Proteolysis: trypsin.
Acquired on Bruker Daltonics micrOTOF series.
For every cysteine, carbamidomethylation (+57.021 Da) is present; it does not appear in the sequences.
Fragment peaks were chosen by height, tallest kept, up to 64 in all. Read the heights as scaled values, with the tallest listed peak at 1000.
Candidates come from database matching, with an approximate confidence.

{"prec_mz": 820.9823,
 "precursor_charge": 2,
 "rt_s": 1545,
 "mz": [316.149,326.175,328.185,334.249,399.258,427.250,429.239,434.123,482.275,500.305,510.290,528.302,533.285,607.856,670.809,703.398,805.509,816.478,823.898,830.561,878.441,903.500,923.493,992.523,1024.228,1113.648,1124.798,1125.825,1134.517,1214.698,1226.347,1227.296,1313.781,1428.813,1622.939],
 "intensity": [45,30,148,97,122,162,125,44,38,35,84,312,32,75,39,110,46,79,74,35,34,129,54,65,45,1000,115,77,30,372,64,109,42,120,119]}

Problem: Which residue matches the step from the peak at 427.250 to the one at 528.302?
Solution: Taking the difference yields 101.052, in agreement with threonine (T), residue mass 101.048.

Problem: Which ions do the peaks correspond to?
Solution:
| m/z | ion |
|---|---|
| 316.149 | internal-DVT |
| 328.185 | b3 |
| 399.258 | a4 |
| 427.250 | b4 |
| 500.305 | a5 |
| 510.290 | b5-H2O |
| 528.302 | b5 |
| 533.285 | y5 |
| 607.856 | y12²⁺ |
| 703.398 | y7 |
| 816.478 | y8 |
| 903.500 | y9 |
| 1113.648 | y11 |
| 1214.698 | y12 |
| 1313.781 | y13 |
| 1428.813 | y14 |

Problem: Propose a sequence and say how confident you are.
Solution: LVDVTPLSLGIETVGK (near certain, 99%)

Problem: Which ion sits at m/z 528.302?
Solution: The peak at m/z 528.302 is the ion b5, which here means the first 5 residues (LVDVT), charge 1+.